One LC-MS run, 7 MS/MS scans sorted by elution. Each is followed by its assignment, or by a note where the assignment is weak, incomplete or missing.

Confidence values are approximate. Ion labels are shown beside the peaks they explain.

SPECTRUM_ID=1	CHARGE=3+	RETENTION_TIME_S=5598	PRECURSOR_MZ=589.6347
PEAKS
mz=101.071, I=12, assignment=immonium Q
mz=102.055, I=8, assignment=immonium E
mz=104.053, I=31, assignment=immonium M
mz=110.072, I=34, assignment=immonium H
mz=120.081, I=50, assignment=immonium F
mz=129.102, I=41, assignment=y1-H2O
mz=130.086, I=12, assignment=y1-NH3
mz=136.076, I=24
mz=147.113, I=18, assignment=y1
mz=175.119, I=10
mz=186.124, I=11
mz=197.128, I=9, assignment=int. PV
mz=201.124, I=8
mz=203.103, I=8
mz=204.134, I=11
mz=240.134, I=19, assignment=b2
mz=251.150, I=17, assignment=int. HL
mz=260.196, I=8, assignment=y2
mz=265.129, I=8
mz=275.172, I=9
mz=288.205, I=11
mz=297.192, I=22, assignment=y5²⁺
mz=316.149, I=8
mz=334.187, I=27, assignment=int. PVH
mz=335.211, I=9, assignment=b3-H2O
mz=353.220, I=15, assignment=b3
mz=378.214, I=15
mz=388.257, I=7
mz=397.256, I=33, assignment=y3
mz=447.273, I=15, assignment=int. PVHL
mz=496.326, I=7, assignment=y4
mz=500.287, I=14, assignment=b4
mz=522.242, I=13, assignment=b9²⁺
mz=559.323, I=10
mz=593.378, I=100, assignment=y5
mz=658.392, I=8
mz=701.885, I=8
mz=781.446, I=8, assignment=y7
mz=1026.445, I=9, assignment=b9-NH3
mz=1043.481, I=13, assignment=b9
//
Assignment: (pyro)-QKLFQEDNGMPVHLK 0.99
Precursor mass error: +0.1 ppm | Intensity explained: 78% | Order not shown by the fragments: Q1-K2, Q5-N8

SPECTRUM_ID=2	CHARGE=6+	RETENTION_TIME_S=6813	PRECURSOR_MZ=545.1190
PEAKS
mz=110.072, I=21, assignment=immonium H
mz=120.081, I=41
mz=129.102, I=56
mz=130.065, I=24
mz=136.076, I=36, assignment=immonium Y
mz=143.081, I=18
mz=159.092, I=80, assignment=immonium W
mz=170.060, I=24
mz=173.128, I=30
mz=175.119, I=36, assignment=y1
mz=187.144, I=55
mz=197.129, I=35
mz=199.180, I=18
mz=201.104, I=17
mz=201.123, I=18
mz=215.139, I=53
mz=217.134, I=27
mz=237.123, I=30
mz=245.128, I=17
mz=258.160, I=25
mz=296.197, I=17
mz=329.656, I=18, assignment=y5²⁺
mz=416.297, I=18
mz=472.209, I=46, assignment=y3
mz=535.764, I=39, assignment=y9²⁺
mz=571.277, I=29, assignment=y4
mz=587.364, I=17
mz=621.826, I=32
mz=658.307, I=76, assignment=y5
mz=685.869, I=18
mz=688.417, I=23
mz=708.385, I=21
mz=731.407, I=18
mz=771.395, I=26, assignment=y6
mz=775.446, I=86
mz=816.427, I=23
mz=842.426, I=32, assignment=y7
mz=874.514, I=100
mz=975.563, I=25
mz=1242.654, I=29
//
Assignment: NTSSNRPLSPHLTIYKWSLPMALSVC(cam)HR 0.90
Precursor mass error: +1.7 ppm | Intensity explained: 32% | Order not shown by the fragments: N1-L19, P20-M21, C26-H27

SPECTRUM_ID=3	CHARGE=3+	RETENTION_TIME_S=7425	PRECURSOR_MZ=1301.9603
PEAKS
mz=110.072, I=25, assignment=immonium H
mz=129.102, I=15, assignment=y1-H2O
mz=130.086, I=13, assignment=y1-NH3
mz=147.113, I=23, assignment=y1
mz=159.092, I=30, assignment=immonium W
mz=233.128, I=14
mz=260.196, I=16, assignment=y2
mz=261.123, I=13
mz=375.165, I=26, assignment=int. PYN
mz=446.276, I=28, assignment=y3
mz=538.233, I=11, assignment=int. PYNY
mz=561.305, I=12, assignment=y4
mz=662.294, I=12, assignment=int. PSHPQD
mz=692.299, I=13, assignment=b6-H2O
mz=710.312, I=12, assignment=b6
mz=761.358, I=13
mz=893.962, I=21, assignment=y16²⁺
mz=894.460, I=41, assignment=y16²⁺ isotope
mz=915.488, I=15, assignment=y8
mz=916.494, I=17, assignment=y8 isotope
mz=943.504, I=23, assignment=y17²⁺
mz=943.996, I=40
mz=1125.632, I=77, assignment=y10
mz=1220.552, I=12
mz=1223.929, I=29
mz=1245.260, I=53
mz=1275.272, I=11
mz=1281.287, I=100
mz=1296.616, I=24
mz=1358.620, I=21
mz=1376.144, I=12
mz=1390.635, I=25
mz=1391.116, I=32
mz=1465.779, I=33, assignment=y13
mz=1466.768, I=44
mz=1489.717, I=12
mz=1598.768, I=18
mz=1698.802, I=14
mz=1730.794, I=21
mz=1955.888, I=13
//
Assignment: ATPYNYPVPVRDDGNM(ox)PDVPSHPQDPLGPSLDWLK 0.90
Precursor mass error: +0.4 ppm | Intensity explained: 47% | Order not shown by the fragments: A1-Y6, P7-D18, P20-H22, P23-D25, P26-L27, G28-L31

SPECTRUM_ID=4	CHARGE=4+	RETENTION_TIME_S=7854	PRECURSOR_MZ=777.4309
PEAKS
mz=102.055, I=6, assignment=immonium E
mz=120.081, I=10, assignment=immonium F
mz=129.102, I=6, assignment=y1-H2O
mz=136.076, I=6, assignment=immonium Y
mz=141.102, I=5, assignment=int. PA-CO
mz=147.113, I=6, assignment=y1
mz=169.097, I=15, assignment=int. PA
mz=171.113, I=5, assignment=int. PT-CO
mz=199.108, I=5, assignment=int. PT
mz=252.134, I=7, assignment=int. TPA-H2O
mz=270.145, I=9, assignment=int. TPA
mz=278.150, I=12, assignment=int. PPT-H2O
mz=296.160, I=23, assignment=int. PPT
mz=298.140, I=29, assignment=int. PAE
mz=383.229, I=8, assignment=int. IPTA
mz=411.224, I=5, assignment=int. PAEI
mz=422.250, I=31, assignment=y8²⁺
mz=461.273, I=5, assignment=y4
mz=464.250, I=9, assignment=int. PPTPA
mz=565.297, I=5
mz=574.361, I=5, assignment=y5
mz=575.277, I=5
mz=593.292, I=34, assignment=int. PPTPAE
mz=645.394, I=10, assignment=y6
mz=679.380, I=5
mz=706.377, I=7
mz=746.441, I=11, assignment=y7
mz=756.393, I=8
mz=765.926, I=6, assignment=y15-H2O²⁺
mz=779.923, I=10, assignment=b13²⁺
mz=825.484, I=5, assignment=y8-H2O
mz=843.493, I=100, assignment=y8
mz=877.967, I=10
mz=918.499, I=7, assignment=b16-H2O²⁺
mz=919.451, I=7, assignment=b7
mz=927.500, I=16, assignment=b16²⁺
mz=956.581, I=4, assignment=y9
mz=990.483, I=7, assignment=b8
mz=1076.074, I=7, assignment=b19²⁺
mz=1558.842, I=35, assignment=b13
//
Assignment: LATFWHYAKVELVPPTPAEIPTAIQSVK 0.90
Precursor mass error: +1.4 ppm | Intensity explained: 92% | Order not shown by the fragments: L1-Y7, K9-V13, P14-T16, P17-E19, Q25-V27

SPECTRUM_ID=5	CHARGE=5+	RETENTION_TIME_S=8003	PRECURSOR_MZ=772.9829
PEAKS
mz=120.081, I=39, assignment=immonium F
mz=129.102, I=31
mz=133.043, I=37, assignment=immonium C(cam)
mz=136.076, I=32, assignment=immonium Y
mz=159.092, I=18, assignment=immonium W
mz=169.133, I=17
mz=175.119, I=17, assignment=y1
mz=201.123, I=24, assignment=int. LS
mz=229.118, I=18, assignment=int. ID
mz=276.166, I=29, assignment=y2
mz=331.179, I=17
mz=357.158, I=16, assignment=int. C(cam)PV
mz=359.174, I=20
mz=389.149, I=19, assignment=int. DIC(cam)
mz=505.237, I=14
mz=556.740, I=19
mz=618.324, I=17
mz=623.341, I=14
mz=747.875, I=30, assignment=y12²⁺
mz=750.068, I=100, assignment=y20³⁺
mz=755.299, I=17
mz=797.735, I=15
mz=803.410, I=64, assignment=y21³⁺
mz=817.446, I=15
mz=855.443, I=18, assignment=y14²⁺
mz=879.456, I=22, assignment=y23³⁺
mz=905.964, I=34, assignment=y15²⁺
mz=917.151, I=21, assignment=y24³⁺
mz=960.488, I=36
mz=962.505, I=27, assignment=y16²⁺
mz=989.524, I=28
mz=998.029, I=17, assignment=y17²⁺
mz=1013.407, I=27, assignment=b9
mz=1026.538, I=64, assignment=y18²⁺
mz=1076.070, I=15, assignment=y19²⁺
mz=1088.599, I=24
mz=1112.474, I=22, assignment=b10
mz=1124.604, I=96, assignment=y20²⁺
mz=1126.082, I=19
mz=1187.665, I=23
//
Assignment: M(ox)FMSELSGNVIDIC(cam)PVGALTSKPYAFTARPWETR 0.50 / MFM(ox)SELSGNVIDIC(cam)PVGALTSKPYAFTARPWETR 0.40

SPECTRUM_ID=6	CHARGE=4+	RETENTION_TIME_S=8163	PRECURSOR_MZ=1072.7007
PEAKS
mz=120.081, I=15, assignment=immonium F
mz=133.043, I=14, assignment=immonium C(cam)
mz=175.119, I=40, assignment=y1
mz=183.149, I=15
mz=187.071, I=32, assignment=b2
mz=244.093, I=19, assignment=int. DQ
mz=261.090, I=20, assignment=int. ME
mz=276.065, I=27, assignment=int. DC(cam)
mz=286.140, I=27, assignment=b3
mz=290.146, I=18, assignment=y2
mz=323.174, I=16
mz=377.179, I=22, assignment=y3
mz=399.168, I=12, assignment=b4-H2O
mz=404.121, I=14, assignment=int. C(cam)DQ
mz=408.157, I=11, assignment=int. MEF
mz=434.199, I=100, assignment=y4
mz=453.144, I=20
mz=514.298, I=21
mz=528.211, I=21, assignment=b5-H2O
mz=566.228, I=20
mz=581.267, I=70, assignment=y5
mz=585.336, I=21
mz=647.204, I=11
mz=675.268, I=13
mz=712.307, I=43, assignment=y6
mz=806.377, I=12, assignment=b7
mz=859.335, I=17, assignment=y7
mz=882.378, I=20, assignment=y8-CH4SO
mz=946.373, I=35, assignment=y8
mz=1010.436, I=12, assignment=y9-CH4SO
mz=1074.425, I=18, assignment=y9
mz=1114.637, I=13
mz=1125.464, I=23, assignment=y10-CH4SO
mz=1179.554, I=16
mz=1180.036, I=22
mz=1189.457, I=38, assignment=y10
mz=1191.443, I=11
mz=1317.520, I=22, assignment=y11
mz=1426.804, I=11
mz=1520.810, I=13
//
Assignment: EGVMEFLLANHPLDC(cam)PIC(cam)DQGGEC(cam)DLQDQSM(ox)MFGSDR 0.85
Precursor mass error: -1.0 ppm | Intensity explained: 76% | Order not shown by the fragments: E1-G2, M4-L7, L8-L26

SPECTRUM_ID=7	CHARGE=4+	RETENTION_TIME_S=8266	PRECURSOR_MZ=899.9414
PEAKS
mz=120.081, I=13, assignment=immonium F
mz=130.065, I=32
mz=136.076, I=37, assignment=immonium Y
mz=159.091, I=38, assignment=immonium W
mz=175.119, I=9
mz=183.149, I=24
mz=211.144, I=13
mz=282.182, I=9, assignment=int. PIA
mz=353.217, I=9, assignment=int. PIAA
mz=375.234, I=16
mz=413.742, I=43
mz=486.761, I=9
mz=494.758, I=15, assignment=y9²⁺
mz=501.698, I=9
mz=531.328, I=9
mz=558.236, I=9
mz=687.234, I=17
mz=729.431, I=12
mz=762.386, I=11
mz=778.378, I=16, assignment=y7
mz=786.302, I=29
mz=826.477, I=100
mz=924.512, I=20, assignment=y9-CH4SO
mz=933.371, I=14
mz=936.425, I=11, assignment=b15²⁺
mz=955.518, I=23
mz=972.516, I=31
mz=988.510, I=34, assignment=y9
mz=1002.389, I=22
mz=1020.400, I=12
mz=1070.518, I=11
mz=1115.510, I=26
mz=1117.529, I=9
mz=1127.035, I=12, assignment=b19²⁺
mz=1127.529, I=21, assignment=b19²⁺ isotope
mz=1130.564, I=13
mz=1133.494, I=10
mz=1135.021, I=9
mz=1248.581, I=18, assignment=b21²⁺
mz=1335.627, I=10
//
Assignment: SKDFRDYLMSTHFWGPVANWGLPIAAINDM(ox)K 0.60

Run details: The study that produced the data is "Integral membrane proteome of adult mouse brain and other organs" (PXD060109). Sample origin: Mus musculus. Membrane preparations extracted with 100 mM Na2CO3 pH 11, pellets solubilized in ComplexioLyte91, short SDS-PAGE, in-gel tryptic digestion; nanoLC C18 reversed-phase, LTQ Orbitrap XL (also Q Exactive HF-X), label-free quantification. Experimental condition: genotype: wild type; material: heart; extract: integral membrane fraction (carbonate-extracted); time: adult. Digestion was done with trypsin.